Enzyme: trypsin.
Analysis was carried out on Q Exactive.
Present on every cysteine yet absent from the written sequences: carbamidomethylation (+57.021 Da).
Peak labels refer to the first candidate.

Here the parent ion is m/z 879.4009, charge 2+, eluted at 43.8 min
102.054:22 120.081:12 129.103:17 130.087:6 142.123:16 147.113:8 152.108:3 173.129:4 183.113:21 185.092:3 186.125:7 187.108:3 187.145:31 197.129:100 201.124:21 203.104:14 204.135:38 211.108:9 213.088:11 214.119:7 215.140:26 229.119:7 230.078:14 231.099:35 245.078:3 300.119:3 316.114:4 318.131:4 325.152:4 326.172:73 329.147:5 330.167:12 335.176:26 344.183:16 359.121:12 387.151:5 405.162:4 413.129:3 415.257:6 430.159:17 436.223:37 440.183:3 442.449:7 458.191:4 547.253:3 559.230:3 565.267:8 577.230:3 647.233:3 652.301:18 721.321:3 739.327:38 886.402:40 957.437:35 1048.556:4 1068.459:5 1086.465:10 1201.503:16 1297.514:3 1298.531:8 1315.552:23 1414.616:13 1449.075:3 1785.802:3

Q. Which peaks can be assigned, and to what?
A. 147.113 [y1] | 204.135 [y2] | 335.176 [y3] | 436.223 [y4] | 565.267 [y5] | 652.301 [y6] | 739.327 [y7] | 886.402 [y8] | 957.437 [y9] | 1201.503 [y11] | 1315.552 [y12] | 1414.616 [y13] | 215.140 [b2] | 344.183 [b3] | 129.103 [y1-H2O] | 130.087 [y1-NH3] | 186.125 [y2-H2O] | 187.108 [y2-NH3] | 547.253 [y5-H2O] | 721.321 [y7-H2O] | 1068.459 [y10-H2O] | 1298.531 [y12-NH3] | 197.129 [b2-H2O] | 326.172 [b3-H2O] | 187.145 [a2] | 201.124 [int EV-CO] | 203.104 [int TE-CO] | 211.108 [int EV-H2O] | 213.088 [int TE-H2O] | 214.119 [int VN] | 229.119 [int EV] | 230.078 [int ND] | 231.099 [int TE] | 245.078 [int DE] | 300.119 [int SET-H2O] | 316.114 [int DEA] | 318.131 [int SET] | 329.147 [int VND] | 330.167 [int TEV] | 359.121 [int NDE] | 405.162 [int SSET] | 430.159 [int NDEA] | 458.191 [int EVND] | 102.054 [E immonium] | 120.081 [F immonium]

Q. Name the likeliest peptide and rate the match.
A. ITEVNDEAFSSETMGK [99%]

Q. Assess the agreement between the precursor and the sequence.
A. +2.7 ppm, based on a calculated m/z of 879.3985.

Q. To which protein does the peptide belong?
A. PTS beta-glucoside transporter subunit EIIBCA (FUT82_07755, A0AAE6ITI3, Treponema phagedenis), residues 498 to 513 (other genes whose proteins hold it: 1).

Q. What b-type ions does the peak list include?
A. b2 and b3.